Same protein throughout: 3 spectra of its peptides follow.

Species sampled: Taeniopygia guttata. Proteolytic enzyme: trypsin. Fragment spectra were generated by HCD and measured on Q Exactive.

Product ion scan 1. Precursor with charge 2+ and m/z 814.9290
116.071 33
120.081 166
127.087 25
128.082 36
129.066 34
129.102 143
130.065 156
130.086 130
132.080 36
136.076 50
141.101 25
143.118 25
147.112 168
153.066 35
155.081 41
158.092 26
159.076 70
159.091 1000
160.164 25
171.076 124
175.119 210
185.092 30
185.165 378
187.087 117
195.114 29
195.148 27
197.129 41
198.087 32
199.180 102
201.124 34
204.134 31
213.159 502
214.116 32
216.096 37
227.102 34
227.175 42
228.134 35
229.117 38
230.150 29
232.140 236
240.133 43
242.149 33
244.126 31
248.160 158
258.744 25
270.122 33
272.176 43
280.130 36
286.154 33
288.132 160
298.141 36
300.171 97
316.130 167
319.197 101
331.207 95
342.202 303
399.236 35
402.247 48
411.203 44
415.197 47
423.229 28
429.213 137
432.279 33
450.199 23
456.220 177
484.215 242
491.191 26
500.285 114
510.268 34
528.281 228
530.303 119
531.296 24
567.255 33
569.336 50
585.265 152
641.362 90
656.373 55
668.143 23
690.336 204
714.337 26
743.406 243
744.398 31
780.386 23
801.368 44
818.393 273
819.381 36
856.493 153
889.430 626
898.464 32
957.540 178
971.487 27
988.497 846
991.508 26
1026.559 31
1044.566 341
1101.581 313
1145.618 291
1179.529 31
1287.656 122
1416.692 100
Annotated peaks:
175.119: y1 +R
232.140: y2 +G
331.207: y3 +V
402.247: y4 +A
530.303: y6 +GA
690.336: y7 +C[+57.0215]
818.393: y8 +Q
889.430: y9 +A
988.497: y10 +V
1101.581: y11 +I
1287.656: y12 +W
1416.692: y13 +E
213.159: b2 +LV
342.202: b3 +E
528.281: b4 +W
641.362: b5 +I
158.092: y1-NH3
801.368: y8-NH3
195.148: b2-H2O
510.268: b4-H2O
185.165: a2
500.285: a4
129.066: int GA
201.124: int VE-CO
228.134: int AVG
229.117: int VE
242.149: int AAV
272.176: int WI-CO
288.132: int EW-CO
300.171: int WI
316.130: int EW
399.236: int WIV
411.203: int EWI-H2O
415.197: int VEW
429.213: int EWI
159.091: W immonium
Assignment: LVEWIVAQC[+57.0215]GAAVGR - 0.99

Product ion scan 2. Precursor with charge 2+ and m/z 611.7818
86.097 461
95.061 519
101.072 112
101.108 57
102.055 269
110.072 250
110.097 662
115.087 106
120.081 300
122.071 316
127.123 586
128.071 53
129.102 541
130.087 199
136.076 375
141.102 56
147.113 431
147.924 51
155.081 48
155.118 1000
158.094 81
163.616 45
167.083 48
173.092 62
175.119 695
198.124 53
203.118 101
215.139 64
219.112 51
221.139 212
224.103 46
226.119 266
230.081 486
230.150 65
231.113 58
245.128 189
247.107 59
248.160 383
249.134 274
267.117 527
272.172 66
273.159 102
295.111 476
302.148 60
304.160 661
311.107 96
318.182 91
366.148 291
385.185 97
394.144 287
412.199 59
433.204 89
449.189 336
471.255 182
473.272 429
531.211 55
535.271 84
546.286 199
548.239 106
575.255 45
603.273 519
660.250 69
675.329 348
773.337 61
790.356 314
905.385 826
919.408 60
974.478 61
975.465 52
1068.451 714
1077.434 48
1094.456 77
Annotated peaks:
175.119: y1 +R
304.160: y2 +E
546.286: y4 +LE
675.329: y5 +E
905.385: y7 +DD
1068.451: y8 +Y
155.118: b1 +[+26.0157]-K
318.182: b2 +Y
433.204: b3 +D
548.239: b4 +D
790.356: b6 +EL
919.408: b7 +E
158.094: y1-NH3
531.211: b4-NH3
660.250: b5-NH3
773.337: b6-NH3
127.123: a1
603.273: prec-NH3++
86.097: L/I immonium
101.108: K immonium
102.055: E immonium
136.076: Y immonium
Assignment: [+26.0157]-KYDDELEER - 0.90

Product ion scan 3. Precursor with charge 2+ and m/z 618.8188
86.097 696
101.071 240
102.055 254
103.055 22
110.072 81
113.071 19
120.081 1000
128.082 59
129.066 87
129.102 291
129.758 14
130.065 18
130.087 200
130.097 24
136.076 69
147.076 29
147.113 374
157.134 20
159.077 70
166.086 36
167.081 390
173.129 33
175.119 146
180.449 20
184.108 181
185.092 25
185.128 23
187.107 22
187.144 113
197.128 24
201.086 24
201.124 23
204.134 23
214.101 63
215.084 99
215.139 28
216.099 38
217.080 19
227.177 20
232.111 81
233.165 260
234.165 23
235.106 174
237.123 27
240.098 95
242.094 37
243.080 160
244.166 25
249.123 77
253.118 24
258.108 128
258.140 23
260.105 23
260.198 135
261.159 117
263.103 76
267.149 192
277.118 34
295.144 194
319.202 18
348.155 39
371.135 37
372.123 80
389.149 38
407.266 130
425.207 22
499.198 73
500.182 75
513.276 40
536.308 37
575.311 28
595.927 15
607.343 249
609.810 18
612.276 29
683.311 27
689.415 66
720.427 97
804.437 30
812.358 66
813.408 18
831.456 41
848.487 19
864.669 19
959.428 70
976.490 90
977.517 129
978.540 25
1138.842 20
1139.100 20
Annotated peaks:
147.113: y1 +K
260.198: y2 +L
407.266: y3 +F
536.308: y4 +Q[+0.9840]
607.343: y5 +A
720.427: y6 +I
848.487: y7 +Q
977.517: y8 +E
260.105: b2 +QM
389.149: b3 +E
129.102: y1-H2O
130.087: y1-NH3
831.456: y7-NH3
242.094: b2-H2O
243.080: b2-NH3
371.135: b3-H2O
372.123: b3-NH3
499.198: b4-H2O
500.182: b4-NH3
612.276: b5-H2O
683.311: b6-H2O
812.358: b7-H2O
959.428: b8-H2O
101.071: a1
232.111: a2
609.810: prec-H2O++
157.134: int IA-CO
185.128: int IA
201.086: int AQ[+0.9840]
233.165: int FL-CO
240.098: int EQ-H2O
249.123: int Q[+0.9840]F-CO
258.108: int EQ
261.159: int FL
277.118: int Q[+0.9840]F
348.155: int AQ[+0.9840]F
86.097: L/I immonium
102.055: E immonium
120.081: F immonium
Assignment: QMEQIAQ[+0.9840]FLK - 0.99

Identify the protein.
Transgelin (TAGLN, B5FXC3).

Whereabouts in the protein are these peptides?
KYDDELEER (21-29), LVEWIVAQCGAAVGR (30-44), QMEQIAQFLK (90-99).

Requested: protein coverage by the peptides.
The sequence coverage is 34 of 152 residues, equal to 22%.